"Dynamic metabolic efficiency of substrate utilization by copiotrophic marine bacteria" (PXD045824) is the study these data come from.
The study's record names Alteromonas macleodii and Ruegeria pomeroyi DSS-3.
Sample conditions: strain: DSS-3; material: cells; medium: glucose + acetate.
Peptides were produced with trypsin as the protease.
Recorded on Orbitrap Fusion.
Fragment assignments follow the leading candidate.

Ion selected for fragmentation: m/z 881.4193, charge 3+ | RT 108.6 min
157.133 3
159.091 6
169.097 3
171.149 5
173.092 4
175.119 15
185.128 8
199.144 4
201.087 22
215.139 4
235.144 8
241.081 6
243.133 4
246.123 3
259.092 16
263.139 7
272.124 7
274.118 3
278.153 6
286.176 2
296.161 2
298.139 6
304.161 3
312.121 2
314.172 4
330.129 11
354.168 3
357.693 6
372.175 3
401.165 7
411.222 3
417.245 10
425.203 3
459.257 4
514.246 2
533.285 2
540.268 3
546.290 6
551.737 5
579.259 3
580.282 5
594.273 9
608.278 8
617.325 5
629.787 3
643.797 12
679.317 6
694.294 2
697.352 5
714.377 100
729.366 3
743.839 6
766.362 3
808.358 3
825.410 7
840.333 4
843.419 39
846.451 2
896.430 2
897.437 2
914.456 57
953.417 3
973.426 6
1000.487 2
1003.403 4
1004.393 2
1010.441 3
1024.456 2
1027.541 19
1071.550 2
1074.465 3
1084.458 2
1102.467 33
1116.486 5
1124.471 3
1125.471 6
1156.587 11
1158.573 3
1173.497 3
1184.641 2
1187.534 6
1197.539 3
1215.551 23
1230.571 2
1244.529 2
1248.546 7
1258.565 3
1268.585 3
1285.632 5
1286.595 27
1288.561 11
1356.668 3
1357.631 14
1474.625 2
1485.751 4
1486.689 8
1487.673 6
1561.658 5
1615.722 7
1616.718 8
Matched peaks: y(1) +R (175.12), y(2) +E (304.16), y(3) +L (417.25), y(4) +E (546.29), y(5) +A (617.33), y(6) +P (714.38), y(6)²⁺ (357.69), y(7) +E (843.42), y(8) +A (914.46), y(9) +L (1027.54), y(10) +E (1156.59), y(11) +E (1285.63), y(12) +A (1356.67), b(2) +VY (263.14), b(8) (973.43), b(9) +E (1102.47), b(9)²⁺ (551.74), b(10) +I (1215.55), b(10)²⁺ (608.28), b(11) +A (1286.60), b(11)²⁺ (643.80), b(12) +A (1357.63), b(12)²⁺ (679.32), b(13)²⁺ +E (743.84), b(14) +E (1615.72), b(14)²⁺ (808.36), y(6)-NH3 (697.35), y(7)-H2O (825.41), y(8)-NH3 (897.44), b(9)-H2O (1084.46), b(10)-H2O (1197.54), b(11)-H2O (1268.59), a(2) (235.14), IA-CO internal (157.13), PA internal (169.10), AE-CO internal (173.09), IA internal (185.13), AE internal (201.09), EI-CO internal (215.14), EE-H2O internal (241.08), EI internal (243.13), EE internal (259.09), AAE internal (272.12), EIA-H2O internal (296.16), AEP internal (298.14), AEE-H2O internal (312.12), EIA internal (314.17), AEE internal (330.13), EEI-H2O internal (354.17), EEI internal (372.18), AAEE internal (401.17), LAEP internal (411.22), PAELE internal (540.27), b(14) M+1 (1616.72)
Top candidate: VYLDTHDEEIAAEELAEPAELER (confident)
Mods: none
Chemical formula: C114H176N28O44
Error: -1.3 ppm
Intensity explained: 77%
Cleavages seen: 16 of 22
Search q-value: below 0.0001
Source protein: Cobaltochelatase subunit CobT (SPO2855, Q5LPJ3)
Observed mass: 2641.236 Da
Probably co-isolated: VVSWYDNEWGFSNR/2 at m/z 879.90, with b(2) (199.14), b(3) (286.18), y(5) (580.28), y(6) (766.36), y(9) (1124.47)